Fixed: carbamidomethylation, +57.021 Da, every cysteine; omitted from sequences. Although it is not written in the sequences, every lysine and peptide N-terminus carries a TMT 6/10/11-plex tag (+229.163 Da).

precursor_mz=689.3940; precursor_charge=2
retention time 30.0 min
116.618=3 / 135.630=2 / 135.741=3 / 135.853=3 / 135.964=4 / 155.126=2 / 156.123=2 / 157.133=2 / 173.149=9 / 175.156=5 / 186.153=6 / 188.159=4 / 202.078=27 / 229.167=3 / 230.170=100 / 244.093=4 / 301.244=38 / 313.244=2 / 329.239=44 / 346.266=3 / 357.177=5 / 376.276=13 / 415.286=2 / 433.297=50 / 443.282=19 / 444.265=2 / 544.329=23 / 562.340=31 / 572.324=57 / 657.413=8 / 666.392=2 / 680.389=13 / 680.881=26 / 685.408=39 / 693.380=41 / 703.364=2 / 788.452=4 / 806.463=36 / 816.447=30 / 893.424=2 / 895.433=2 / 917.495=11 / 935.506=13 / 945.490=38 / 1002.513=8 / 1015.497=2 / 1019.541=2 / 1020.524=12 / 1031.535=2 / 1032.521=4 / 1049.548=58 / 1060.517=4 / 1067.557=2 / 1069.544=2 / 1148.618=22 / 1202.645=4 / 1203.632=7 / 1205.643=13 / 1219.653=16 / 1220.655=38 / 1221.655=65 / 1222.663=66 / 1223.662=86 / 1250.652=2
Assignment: VNELMEGK [0.99]
Intensity explained: 63% | Bonds covered: 7 of 7 | Stretches of unproven order: none
Interpreted peaks: 230.170 [tag ion] | 244.093 [int NE] | 301.244 [a1] | 329.239 [b1] | 357.177 [int NEL] | 376.276 [y1] | 415.286 [a2] | 433.297 [y2] | 443.282 [b2] | 544.329 [a3] | 562.340 [y3] | 572.324 [b3] | 657.413 [a4] | 680.389 [precursor-H2O++] | 680.881 [precursor-NH3++] | 685.408 [b4] | 693.380 [y4] | 788.452 [y5-H2O] | 806.463 [y5] | 816.447 [b5] | 917.495 [y6-H2O] | 935.506 [y6] | 945.490 [b6] | 1002.513 [b7] | 1031.535 [y7-H2O] | 1032.521 [y7-NH3] | 1049.548 [y7]

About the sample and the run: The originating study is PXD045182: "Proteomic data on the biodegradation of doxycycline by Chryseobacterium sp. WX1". The sample originates from Chryseobacterium sp. P567. Cells lysed in 8 M urea/1% SDS with sonication, BCA quantified, reduced, alkylated, digested; peptides TMT-labelled, pooled, fractionated by high-pH C18 UPLC; fractions analysed on Orbitrap Exploris 480. Experimental condition: strain: WX1; material: cells; time: 24 h; medium: doxycycline degradation medium. Cleavage enzyme: trypsin. Instrument and fragmentation method: Orbitrap Exploris 480, HCD.